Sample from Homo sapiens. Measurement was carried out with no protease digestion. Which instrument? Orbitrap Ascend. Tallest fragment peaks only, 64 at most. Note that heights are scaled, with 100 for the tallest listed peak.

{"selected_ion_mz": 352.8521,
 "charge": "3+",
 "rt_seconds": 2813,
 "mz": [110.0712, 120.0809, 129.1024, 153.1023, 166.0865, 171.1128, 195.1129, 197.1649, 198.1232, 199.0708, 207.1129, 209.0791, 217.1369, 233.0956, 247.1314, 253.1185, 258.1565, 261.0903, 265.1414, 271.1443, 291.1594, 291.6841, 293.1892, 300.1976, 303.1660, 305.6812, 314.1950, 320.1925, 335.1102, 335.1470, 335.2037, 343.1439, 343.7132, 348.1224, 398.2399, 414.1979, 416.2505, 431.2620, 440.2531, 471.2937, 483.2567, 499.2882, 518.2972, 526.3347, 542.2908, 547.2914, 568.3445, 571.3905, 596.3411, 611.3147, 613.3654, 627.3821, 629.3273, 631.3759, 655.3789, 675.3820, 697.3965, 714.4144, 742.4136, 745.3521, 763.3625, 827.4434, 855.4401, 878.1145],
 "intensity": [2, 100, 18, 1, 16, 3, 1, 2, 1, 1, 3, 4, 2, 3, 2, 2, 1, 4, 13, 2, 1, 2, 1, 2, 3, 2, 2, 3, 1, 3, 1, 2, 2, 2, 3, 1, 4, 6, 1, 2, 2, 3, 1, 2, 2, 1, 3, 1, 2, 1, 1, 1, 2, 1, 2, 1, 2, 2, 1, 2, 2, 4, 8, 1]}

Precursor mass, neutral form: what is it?
First m/z − 1.00728, then × 3: 1055.534 Da.

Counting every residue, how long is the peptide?
The peptide has 9 residues.

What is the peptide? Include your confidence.
KSSKIMESF
Chance of being right: 98%

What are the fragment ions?
120.0809: immonium F
166.0865: y1
198.1232: b2-H2O
233.0956: int(ME-CO)
253.1185: y2
261.0903: int(ME)
303.1660: b3
348.1224: int(MES)
416.2505: int(SSKI)
431.2620: b4
526.3347: b5-H2O
675.3820: b6

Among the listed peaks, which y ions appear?
y1 and y2.

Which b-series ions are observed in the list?
b3, b4 and b6.